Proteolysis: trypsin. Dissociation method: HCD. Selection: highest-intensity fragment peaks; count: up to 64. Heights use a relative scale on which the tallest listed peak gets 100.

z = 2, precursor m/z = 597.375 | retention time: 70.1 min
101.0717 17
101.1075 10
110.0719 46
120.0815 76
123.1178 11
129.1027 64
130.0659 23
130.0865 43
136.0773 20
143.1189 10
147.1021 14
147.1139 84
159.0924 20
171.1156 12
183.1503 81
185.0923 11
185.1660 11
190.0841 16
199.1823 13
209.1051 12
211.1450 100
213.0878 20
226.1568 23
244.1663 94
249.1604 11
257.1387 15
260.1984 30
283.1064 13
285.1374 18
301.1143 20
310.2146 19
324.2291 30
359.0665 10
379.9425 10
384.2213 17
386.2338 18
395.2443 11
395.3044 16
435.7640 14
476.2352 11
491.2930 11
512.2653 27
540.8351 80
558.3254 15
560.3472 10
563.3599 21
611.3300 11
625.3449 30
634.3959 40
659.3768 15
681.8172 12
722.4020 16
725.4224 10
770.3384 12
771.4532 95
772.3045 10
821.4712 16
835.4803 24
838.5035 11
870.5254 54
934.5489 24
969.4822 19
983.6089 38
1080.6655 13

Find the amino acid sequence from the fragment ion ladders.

For precursor m/z 597.375 and charge 2+: neutral mass 1192.735 Da.

From the C-terminus, the y series, with water plus one proton (19.018) as its origin:
y1 147.1139: +128.0961 = K
y2 260.1984: +113.0845 = L/I
y ion 563.3599: +303.1615 = a mass that would fit F + R
y ion 634.3959: +71.0360 = A
y ion 771.4532: +137.0573 = H
y ion 870.5254: +99.0722 = V
y ion 983.6089: +113.0835 = L/I
y ion 1080.6655: +97.0566 = P
Between the last y ion and the whole peptide (MH+): 113.08 = L/I

b ions in order from the N-terminus, measured from a proton (1.007):
b2 211.1450: +210.1377 = a mass that would fit L/I + P
b3 324.2291: +113.0841 = L/I
b ion 835.4803: +511.2512 = a gap that this step does not resolve
b ion 934.5489: +99.0686 = V
Step from the last b ion to MH+ less water: 241.18 = a mass that would fit K + L/I

Joining the ladders at b 835.4803 and y 563.3599: 204.09 = a mass that would fit F + G

Partial sequence: LPLVHA[gap 204.09]VLK. Read L as L or I.

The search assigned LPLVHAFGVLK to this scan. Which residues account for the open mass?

204.09 = FG (calculated 204.090)
Peptide mass: 1192.733 Da (calculated).

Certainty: 99%
Interpreted peaks: 101.1075: Imm-K, 110.0719: Imm-H, 120.0815: Imm-F, 129.1027: y1-H2O+, 130.0865: y1-NH3+, 147.1139: y1+, 183.1503: a2+, 209.1051: internal-HA, 211.1450: b2+, 260.1984: y2+, 310.2146: internal-PLV, 324.2291: b3+, 386.2338: y7++, 435.7640: y8++, 540.8351: y10++, 563.3599: y5+, 634.3959: y6+, 771.4532: y7+, 835.4803: b8+, 870.5254: y8+, 934.5489: b9+, 983.6089: y9+, 1080.6655: y10+